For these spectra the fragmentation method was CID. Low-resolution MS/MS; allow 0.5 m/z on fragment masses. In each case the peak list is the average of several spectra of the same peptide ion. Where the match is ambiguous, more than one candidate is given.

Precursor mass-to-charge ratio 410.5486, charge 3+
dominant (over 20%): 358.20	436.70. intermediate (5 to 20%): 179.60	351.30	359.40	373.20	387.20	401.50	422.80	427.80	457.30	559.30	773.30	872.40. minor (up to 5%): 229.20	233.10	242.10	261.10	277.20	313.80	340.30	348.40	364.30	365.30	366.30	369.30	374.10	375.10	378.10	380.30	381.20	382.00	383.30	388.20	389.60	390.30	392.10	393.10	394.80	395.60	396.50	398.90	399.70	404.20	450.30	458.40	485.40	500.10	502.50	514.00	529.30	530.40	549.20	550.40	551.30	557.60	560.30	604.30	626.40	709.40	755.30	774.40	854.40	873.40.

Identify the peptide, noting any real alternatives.
EHVYPFVPGGK 0.99

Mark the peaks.
261.10 = y3 +GGK, 358.20 = y4 +P, 179.60 = y4^2, 457.30 = y5 +V, 229.20 = y5^2, 604.30 = y6 +F, 351.30 = y7^2 +P, 529.30 = b4, 626.40 = b5 +P, 313.80 = b5^2, 773.30 = b6 +F, 387.20 = b6^2, 872.40 = b7 +V, 436.70 = b7^2, 755.30 = b6-H2O, 854.40 = b7-H2O, 359.40 = y4+i, 458.40 = y5+i, 530.40 = b4+i, 774.40 = b6+i, 873.40 = b7+i

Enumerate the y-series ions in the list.
y3, y4, y5, y6 and y7.